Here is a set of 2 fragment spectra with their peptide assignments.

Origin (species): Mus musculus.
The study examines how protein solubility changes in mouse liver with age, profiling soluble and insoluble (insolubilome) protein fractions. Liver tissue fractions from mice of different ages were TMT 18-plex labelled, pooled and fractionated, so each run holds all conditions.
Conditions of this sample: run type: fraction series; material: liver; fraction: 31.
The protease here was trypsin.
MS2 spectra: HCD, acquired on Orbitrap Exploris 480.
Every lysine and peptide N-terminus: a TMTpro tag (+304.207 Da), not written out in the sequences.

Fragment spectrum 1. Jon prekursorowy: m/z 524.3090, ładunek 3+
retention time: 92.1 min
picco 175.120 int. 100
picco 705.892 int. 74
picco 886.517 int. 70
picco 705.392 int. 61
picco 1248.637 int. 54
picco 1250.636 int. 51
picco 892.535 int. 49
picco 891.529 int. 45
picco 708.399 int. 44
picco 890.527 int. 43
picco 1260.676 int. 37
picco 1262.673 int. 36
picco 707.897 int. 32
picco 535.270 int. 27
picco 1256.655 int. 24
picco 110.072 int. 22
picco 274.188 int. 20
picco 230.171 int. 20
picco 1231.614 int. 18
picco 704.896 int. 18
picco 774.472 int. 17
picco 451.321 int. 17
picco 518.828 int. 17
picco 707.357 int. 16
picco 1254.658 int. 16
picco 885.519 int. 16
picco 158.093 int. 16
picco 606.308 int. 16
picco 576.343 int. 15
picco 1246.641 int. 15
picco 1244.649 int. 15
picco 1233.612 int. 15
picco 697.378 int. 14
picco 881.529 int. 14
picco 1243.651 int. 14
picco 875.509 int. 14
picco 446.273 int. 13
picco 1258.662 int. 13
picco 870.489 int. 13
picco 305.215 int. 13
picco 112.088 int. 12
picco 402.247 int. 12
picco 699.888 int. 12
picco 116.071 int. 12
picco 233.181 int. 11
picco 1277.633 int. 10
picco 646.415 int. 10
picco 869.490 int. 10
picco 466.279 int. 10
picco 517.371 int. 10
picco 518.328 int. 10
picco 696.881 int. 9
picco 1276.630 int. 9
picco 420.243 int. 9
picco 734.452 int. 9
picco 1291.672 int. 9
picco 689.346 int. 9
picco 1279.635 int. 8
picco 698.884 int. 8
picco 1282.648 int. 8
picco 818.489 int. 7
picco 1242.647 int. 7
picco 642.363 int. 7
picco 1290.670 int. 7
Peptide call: DDATLSGKR
Reliability: almost certain
Not ruled out: none in contention
PTMs: only the fixed ones | Precursor error: +5.1 ppm | Bonds covered: 5 of 8 | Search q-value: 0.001 | Protein match: 28 kDa heat- and acid-stable phosphoprotein (Pdap1, Q3UHX2)
Annotated peaks:
picco 175.120 int. 100 y1
picco 705.892 int. 74 unknown
picco 886.517 int. 70 unknown
picco 705.392 int. 61 unknown
picco 1248.637 int. 54 unknown
picco 1250.636 int. 51 unknown
picco 892.535 int. 49 unknown
picco 891.529 int. 45 unknown
picco 708.399 int. 44 unknown
picco 890.527 int. 43 unknown
picco 1260.676 int. 37 unknown
picco 1262.673 int. 36 unknown
picco 707.897 int. 32 unknown
picco 535.270 int. 27 b2
picco 1256.655 int. 24 unknown
picco 110.072 int. 22 unknown
picco 274.188 int. 20 unknown
picco 230.171 int. 20 unknown
picco 1231.614 int. 18 unknown
picco 704.896 int. 18 unknown
picco 774.472 int. 17 unknown
picco 451.321 int. 17 unknown
picco 518.828 int. 17 y7++
picco 707.357 int. 16 b4
picco 1254.658 int. 16 unknown
picco 885.519 int. 16 unknown
picco 158.093 int. 16 y1-NH3
picco 606.308 int. 16 b3
picco 576.343 int. 15 y8++
picco 1246.641 int. 15 unknown
picco 1244.649 int. 15 unknown
picco 1233.612 int. 15 unknown
picco 697.378 int. 14 unknown
picco 881.529 int. 14 unknown
picco 1243.651 int. 14 unknown
picco 875.509 int. 14 unknown
picco 446.273 int. 13 unknown
picco 1258.662 int. 13 unknown
picco 870.489 int. 13 unknown
picco 305.215 int. 13 intact tag
picco 112.088 int. 12 imm(R-NH3)
picco 402.247 int. 12 unknown
picco 699.888 int. 12 unknown
picco 116.071 int. 12 unknown
picco 233.181 int. 11 unknown
picco 1277.633 int. 10 unknown
picco 646.415 int. 10 unknown
picco 869.490 int. 10 unknown
picco 466.279 int. 10 unknown
picco 517.371 int. 10 unknown
picco 518.328 int. 10 unknown
picco 696.881 int. 9 unknown
picco 1276.630 int. 9 unknown
picco 420.243 int. 9 b1
picco 734.452 int. 9 y4-NH3
picco 1291.672 int. 9 unknown
picco 689.346 int. 9 b4-H2O
picco 1279.635 int. 8 unknown
picco 698.884 int. 8 unknown
picco 1282.648 int. 8 unknown
picco 818.489 int. 7 unknown
picco 1242.647 int. 7 unknown
picco 642.363 int. 7 unknown
picco 1290.670 int. 7 unknown

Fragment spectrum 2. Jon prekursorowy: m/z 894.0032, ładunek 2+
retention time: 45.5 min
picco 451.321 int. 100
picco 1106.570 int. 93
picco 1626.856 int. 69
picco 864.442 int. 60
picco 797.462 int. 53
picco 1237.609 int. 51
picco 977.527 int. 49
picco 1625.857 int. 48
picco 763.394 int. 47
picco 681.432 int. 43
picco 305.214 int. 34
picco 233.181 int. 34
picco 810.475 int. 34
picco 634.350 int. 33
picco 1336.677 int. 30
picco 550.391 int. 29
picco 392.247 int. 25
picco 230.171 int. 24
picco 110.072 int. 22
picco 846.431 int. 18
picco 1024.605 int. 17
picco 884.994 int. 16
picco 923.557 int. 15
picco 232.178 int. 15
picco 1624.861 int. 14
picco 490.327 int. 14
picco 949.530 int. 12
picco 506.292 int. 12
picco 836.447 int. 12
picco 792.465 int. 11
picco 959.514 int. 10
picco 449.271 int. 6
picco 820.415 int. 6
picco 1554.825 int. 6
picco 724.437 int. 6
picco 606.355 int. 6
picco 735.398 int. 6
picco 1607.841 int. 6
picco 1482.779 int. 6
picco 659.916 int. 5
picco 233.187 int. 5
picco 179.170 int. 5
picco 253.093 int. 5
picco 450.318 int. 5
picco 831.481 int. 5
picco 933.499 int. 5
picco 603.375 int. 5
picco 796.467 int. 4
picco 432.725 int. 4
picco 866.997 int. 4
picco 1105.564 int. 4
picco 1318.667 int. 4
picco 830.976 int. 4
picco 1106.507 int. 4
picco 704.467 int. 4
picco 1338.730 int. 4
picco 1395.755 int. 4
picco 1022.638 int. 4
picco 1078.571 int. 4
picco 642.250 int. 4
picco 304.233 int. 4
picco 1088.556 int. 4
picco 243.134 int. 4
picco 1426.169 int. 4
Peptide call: SGGQETIEMVK
Reliability: almost certain
Not ruled out: none in contention
PTMs: only the fixed ones | Precursor error: +7.1 ppm | Bonds covered: 10 of 10 | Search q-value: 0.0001 | Protein match: Desmocollin-2 (Dsc2, P55292)
Annotated peaks:
picco 451.321 int. 100 y1
picco 1106.570 int. 93 b8
picco 1626.856 int. 69 unknown
picco 864.442 int. 60 b6
picco 797.462 int. 53 unknown
picco 1237.609 int. 51 b9
picco 977.527 int. 49 b7
picco 1625.857 int. 48 unknown
picco 763.394 int. 47 b5
picco 681.432 int. 43 y3
picco 305.214 int. 34 intact tag
picco 233.181 int. 34 unknown
picco 810.475 int. 34 y4
picco 634.350 int. 33 b4
picco 1336.677 int. 30 b10
picco 550.391 int. 29 y2
picco 392.247 int. 25 b1
picco 230.171 int. 24 unknown
picco 110.072 int. 22 unknown
picco 846.431 int. 18 b6-H2O
picco 1024.605 int. 17 y6
picco 884.994 int. 16 precursor-H2O++
picco 923.557 int. 15 y5
picco 232.178 int. 15 unknown
picco 1624.861 int. 14 unknown
picco 490.327 int. 14 unknown
picco 949.530 int. 12 a7
picco 506.292 int. 12 b3
picco 836.447 int. 12 a6
picco 792.465 int. 11 y4-H2O
picco 959.514 int. 10 b7-H2O
picco 449.271 int. 6 b2
picco 820.415 int. 6 unknown
picco 1554.825 int. 6 unknown
picco 724.437 int. 6 unknown
picco 606.355 int. 6 a4
picco 735.398 int. 6 a5
picco 1607.841 int. 6 unknown
picco 1482.779 int. 6 unknown
picco 659.916 int. 5 unknown
picco 233.187 int. 5 unknown
picco 179.170 int. 5 unknown
picco 253.093 int. 5 unknown
picco 450.318 int. 5 unknown
picco 831.481 int. 5 unknown
picco 933.499 int. 5 unknown
picco 603.375 int. 5 unknown
picco 796.467 int. 4 unknown
picco 432.725 int. 4 unknown
picco 866.997 int. 4 unknown
picco 1105.564 int. 4 unknown
picco 1318.667 int. 4 b10-H2O
picco 830.976 int. 4 unknown
picco 1106.507 int. 4 unknown
picco 704.467 int. 4 unknown
picco 1338.730 int. 4 y9
picco 1395.755 int. 4 y10
picco 1022.638 int. 4 unknown
picco 1078.571 int. 4 a8
picco 642.250 int. 4 unknown
picco 304.233 int. 4 unknown
picco 1088.556 int. 4 b8-H2O
picco 243.134 int. 4 int IE
picco 1426.169 int. 4 unknown